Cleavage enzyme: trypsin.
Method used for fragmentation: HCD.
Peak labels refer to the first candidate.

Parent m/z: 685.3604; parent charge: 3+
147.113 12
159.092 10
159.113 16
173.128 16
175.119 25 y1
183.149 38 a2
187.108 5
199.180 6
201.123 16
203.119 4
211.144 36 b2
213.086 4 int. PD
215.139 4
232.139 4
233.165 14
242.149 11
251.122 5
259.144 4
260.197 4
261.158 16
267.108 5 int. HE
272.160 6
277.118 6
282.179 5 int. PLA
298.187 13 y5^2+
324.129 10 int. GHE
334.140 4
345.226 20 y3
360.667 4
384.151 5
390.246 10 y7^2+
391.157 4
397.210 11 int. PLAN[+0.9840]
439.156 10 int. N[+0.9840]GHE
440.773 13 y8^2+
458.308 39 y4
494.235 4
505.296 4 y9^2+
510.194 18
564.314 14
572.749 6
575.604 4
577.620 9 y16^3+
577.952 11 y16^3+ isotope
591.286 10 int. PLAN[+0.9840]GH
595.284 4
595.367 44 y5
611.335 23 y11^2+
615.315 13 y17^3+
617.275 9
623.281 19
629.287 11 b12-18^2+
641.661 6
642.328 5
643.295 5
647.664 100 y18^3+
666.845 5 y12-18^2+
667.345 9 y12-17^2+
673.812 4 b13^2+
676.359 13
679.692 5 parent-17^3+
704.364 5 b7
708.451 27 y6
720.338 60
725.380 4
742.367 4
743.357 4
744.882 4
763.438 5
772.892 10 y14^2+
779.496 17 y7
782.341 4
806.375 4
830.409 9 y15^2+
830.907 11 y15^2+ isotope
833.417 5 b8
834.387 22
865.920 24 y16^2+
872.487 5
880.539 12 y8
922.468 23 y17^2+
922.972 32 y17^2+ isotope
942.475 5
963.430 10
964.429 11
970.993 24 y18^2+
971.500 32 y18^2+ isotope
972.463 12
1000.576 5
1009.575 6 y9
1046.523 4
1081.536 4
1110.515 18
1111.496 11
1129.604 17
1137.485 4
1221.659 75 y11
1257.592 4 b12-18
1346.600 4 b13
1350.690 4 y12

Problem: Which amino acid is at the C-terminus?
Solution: The residue is arginine (R).

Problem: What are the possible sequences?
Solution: {"IPLAN[+0.9840]GHEPDETALHLAVR": "99%"}